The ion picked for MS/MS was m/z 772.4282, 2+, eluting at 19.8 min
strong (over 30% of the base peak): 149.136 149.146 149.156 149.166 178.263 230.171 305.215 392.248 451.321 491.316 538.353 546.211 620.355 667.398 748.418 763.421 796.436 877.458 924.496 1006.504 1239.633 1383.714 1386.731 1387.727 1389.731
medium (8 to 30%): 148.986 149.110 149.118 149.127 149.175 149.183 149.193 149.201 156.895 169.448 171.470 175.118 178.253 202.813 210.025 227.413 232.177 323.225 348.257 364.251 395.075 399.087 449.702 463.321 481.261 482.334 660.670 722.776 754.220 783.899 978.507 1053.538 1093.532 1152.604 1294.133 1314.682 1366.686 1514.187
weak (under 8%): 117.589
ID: [TMTpro]-SVEQEESK[TMTpro], 0.99
Mods: a TMTpro tag on the N-terminus and a TMTpro tag on K8; Formula: C53[13C]14H112N12[15N]4O24; Precursor error: +2.1 ppm; Bond coverage: 7 of 7; Order taken from the database: none
Fragment matches:
cleaved tag 305.215
a1 364.251
b1 392.248
y1 451.321
a2 463.321
b2 491.316
y2 538.353
b3 620.355
y3 667.398
b4 748.418
precursor-H2O 2+ 763.421
y4 796.436
b5 877.458
y5 924.496
a6 978.507
b6 1006.504
y6 1053.538
b7 1093.532
y7 1152.604

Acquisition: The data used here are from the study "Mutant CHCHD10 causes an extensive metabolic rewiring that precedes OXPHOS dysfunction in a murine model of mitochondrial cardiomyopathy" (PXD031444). Taxon: Mus musculus. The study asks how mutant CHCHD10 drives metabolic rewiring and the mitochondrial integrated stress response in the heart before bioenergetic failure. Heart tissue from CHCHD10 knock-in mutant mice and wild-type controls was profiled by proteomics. Sample conditions: material: heart. Digestion enzyme: trypsin. Fragmentation was carried out by HCD, with Orbitrap Fusion Lumos as the instrument.